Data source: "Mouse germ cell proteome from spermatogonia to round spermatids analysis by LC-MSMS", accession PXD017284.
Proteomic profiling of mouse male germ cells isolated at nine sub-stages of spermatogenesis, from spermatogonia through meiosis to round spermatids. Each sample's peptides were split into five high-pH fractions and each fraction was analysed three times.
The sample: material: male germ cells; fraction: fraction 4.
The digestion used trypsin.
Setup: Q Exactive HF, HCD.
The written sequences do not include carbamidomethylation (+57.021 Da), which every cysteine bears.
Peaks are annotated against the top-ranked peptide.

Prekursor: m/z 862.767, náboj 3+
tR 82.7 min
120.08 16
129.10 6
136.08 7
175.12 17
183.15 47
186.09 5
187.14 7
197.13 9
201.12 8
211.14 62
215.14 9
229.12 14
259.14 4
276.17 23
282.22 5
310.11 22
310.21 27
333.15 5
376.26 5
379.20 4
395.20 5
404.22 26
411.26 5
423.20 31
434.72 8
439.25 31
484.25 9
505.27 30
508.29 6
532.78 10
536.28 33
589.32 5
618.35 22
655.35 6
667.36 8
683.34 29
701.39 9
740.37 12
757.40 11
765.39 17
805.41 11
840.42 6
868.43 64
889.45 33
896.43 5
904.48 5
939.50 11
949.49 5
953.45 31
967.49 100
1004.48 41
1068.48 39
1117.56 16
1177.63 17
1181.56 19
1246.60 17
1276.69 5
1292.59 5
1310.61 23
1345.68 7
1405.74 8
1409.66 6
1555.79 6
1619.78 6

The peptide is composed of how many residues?
23 residues long.

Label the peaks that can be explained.
y1 = 175.12; y2 = 276.17; y3 = 404.22; y4 = 505.27; y5 = 618.35; y6 = 765.39; y7 = 896.43; y8 = 953.45; y9 = 1068.48; y10 = 1181.56; y11 = 1310.61; y12 = 1409.66; b3 = 310.11; b4 = 423.20; b5 = 536.28; b6 = 683.34; b7 = 740.37; b8 = 868.43; b8^2+ = 434.72; b9 = 967.49; b9^2+ = 484.25; b10^2+ = 532.78; b11 = 1177.63; b11^2+ = 589.32; b13 = 1405.74; y2-17 = 259.14; y6-64 = 701.39; y8-64 = 889.45; y9-64 = 1004.48; y10-64 = 1117.56; y11-64 = 1246.60; y11-18 = 1292.59; y12-64 = 1345.68; b9-18 = 949.49; a4 = 395.20; a5 = 508.29; a6 = 655.35; a9 = 939.50; int. PL-28 = 183.15; int. GQ = 186.09; int. LT-28 = 187.14; int. VP = 197.13; int. VE-28 = 201.12; int. PL = 211.14; int. LT = 215.14; int. VE = 229.12; int. VPL = 310.21; int. FGQ = 333.15; int. PLVE = 439.25; int. PLVEID = 667.36; immonium F = 120.08

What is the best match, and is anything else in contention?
{"DGHLLFGQVPLVEIDGMM(ox)LTQTR": "very likely"}

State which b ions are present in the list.
b3, b4, b5, b6, b7, b8, b9, b10, b11 and b13.

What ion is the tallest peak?
The identity of the m/z 967.49 peak is b9: the first 9 residues (DGHLLFGQV), charge 1+.

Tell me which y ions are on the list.
y1, y2, y3, y4, y5, y6, y7, y8, y9, y10, y11 and y12.

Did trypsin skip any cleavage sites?
It has none.